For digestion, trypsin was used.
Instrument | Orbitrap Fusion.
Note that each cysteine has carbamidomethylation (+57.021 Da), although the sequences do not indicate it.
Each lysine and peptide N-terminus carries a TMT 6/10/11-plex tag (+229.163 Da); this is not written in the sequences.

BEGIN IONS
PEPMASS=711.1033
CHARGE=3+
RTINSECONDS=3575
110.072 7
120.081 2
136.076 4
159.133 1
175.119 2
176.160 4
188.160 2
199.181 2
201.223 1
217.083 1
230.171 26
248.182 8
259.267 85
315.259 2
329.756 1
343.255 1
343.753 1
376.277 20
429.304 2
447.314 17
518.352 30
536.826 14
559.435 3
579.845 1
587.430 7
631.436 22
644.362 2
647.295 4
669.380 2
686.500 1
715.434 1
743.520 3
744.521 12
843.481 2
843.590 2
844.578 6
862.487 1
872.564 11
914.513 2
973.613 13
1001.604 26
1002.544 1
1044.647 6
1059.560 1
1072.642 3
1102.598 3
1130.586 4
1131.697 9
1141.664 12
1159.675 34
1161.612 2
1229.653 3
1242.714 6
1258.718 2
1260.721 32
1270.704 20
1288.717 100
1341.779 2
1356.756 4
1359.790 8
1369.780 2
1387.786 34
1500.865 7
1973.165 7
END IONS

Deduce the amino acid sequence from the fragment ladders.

Neutral precursor mass: 2130.288 Da, from m/z 711.1033 at charge 3+.

y ions: C-terminus first, starting mass water plus a proton (19.018):
y1 376.277: +357.259 = K(+229.16)
y2 447.314: +71.037 = A
y3 518.352: +71.038 = A
y4 631.436: +113.084 = L/I
y5 744.521: +113.085 = L/I
y6 843.590: +99.069 = V
Mass difference, last y ion to MH+: 1287.71 = a gap of unknown composition

b series, read from the N-terminus, beginning at a proton (1.007):
b1 587.430: +586.423 = K(+229.16) with the terminal +229.16
b2 686.500: +99.070 = V
b3 743.520: +57.020 = G
b4 872.564: +129.044 = E
b5 1001.604: +129.040 = E
b6 1072.642: +71.038 = A
b7 1159.675: +87.033 = S
b8 1288.717: +129.042 = E
b9 1387.786: +99.069 = V
b10 1500.865: +113.079 = L/I

KVGEEASEVIIAAK is the matched peptide, and its calculated mass is 2130.287 Da. These steps cannot tell L from I.

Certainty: 99%
Peak labels: 217.083 int(SE); 230.171 cleaved tag; 343.753 b2(2+); 376.277 y1; 429.304 y2-18; 447.314 y2; 518.352 y3; 536.826 b6(2+); 559.435 a1; 587.430 b1; 631.436 y4; 686.500 b2; 743.520 b3; 744.521 y5; 843.590 y6; 872.564 b4; 973.613 a5; 1001.604 b5; 1044.647 a6; 1072.642 b6; 1141.664 b7-18; 1159.675 b7; 1242.714 y10-17; 1260.721 a8; 1270.704 b8-18; 1288.717 b8; 1359.790 a9; 1369.780 b9-18; 1387.786 b9; 1500.865 b10